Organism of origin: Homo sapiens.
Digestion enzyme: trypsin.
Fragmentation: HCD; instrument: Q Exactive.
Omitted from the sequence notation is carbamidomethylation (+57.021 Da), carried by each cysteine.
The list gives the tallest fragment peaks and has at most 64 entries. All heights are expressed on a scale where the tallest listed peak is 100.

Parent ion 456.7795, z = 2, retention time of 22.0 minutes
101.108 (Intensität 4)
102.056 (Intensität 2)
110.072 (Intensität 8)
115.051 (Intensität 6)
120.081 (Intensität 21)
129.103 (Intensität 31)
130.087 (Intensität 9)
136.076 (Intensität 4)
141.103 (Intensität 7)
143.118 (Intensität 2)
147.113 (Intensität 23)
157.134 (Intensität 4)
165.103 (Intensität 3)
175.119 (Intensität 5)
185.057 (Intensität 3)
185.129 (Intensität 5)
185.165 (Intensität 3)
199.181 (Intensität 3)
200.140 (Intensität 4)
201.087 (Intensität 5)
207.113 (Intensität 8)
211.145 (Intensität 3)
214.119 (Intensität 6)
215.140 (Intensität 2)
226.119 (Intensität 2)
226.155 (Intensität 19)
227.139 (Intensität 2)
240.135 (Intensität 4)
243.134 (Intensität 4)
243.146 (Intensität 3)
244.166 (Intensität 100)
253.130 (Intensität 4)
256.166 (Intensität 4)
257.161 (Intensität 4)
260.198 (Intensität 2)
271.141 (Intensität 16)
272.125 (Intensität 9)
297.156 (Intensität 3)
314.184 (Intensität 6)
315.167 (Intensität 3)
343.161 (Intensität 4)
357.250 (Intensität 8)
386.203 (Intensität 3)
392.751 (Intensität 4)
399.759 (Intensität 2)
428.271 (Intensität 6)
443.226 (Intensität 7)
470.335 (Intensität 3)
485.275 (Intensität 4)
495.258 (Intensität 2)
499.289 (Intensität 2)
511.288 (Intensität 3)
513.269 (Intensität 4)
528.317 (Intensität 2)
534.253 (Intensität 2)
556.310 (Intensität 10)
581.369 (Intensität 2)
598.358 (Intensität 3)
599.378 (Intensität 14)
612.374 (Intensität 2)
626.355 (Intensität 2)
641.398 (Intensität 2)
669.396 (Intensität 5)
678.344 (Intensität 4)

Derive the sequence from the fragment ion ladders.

Precursor at m/z 456.7795 and 2+, hence neutral mass 911.544 Da.

y series read C-terminus first; origin at water plus a proton (19.018):
y1 147.113: +128.095 = K
y2 244.166: +97.053 = P
y3 357.250: +113.084 = L/I
y4 470.335: +113.085 = L/I
y5 599.378: +129.043 = E
What remains between the final y ion and the whole peptide (MH+)? 313.17 = an unresolved gap

b series, read from the N-terminus, starting from a proton (1.007):
b 314.184: +313.177 = an unresolved gap
b 443.226: +129.042 = E
b 556.310: +113.084 = L/I
b 669.396: +113.086 = L/I
Gap from the last b ion to MH+ - H2O: 225.15 = a gap that may be K + P (this step gives no order)

From these steps alone: [gap 313.177]ELLPK. Mass does not tell L from I, so L stands for either.

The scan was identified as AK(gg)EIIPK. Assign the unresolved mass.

313.177 = AK(gg) (calculated 313.175)
The whole peptide comes to 911.544 Da, against 911.544 measured.

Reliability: 90%
Not ruled out: AK(gg)EILPK (5%)
Annotated peaks (best match): 147.113 y1, 244.166 y2, 357.250 y3, 470.335 y4, 599.378 y5, 314.184 b2, 443.226 b3, 556.310 b4, 669.396 b5, 129.103 y1-H2O, 130.087 y1-NH3, 226.155 y2-H2O, 227.139 y2-NH3, 581.369 y5-H2O, 297.156 b2-NH3, 528.317 a4, 641.398 a5, 211.145 internal IP, 215.140 internal EI-CO, 243.134 internal EI, 485.275 internal K(gg)EI, 598.358 internal K(gg)EII, 101.108 immonium K, 102.056 immonium E